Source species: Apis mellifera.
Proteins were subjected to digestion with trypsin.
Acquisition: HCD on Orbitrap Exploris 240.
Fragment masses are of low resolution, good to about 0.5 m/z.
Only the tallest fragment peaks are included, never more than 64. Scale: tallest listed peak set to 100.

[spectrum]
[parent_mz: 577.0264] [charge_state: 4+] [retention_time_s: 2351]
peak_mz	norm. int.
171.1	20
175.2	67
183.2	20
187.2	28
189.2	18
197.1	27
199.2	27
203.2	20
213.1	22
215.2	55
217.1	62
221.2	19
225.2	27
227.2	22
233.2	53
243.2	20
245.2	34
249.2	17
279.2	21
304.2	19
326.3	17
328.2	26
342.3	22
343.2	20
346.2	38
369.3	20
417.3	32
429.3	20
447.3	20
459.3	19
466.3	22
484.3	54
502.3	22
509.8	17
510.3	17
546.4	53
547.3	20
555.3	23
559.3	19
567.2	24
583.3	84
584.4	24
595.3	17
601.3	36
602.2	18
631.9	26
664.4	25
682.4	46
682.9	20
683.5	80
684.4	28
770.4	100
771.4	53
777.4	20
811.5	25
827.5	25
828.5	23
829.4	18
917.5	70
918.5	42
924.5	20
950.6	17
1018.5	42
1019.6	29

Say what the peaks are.
175.2 = y(1); 304.2 = y(2); 417.3 = y(3); 546.4 = y(4); 683.5 = y(5); 770.4 = y(6); 917.5 = y(7); 459.3 = y(7)(2+); 1018.5 = y(8); 509.8 = y(8)(2+); 631.9 = y(10)(2+); 502.3 = b(4); 601.3 = b(5); 369.3 = b(3)-18; 484.3 = b(4)-18; 583.3 = b(5)-18; 811.5 = b(7)-18; 924.5 = b(8)-18; 682.4 = y(11)(2+) or b(6)-18; 547.3 = y(4)+i; 602.2 = b(5)+i; 684.4 = y(5)+i; 771.4 = y(6)+i; 918.5 = y(7)+i; 1019.6 = y(8)+i

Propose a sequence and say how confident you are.
- EEKDVVELTDETFSHELER (very strong, 99%)